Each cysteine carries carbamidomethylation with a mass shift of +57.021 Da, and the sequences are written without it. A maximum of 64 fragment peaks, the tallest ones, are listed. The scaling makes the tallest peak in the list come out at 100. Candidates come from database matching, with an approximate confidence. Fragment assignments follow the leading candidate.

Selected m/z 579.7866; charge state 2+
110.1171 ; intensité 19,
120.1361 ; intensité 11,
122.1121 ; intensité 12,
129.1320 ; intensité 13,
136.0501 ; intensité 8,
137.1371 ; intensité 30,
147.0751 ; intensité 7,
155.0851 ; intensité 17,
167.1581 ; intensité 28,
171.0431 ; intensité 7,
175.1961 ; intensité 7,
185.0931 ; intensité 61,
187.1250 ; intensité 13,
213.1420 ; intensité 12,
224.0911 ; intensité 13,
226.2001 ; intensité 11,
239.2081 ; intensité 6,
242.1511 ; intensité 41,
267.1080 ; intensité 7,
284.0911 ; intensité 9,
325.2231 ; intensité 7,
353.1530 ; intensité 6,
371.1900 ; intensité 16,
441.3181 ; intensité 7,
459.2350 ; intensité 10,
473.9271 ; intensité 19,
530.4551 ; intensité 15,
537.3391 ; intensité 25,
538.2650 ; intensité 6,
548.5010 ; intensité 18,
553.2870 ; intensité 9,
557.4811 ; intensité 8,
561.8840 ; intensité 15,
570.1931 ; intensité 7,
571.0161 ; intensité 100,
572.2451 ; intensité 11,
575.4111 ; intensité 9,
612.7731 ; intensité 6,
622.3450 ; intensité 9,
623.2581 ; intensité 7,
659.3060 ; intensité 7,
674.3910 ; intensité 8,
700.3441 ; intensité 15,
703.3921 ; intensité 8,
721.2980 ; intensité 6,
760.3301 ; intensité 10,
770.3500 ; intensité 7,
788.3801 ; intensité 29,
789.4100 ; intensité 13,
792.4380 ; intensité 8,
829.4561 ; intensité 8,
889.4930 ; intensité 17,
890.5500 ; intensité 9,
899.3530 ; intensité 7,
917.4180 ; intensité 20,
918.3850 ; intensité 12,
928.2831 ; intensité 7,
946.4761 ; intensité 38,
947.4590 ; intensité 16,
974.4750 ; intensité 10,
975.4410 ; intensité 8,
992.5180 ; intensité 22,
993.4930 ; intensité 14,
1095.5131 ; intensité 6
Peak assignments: 242.15 (y2 +GR[+10.0083]), 371.19 (y3 +E), 700.34 (y6 +LSE), 459.24 (b3 +R[+10.0083]YE), 788.38 (b6 +LSE), 917.42 (b7 +E), 974.48 (b8 +G), 975.44 (y8-NH3), 770.35 (b6-H2O)
Best hit: R[+10.0083]YELSEEGR[+10.0083] [99%]
PTMs: a heavy SILAC label on R1 and a heavy SILAC label on R9
Chemical formula: C35[13C]12H75N7[15N]8O18
Monoisotopic mass: 1157.5580 Da
Precursor error: +0.6 ppm
Explained intensity: 16%
Backbone bonds with an ion: 4 of 8
Protein's organism: Homo sapiens
Neutral mass: 1157.559 Da
Residues the ladder does not order: R1-E3, L4-E6

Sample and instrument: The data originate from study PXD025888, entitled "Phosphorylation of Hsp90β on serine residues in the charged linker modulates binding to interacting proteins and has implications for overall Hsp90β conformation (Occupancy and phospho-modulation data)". The sample under study is from Homo sapiens. Mass spectrometer used: Orbitrap Fusion.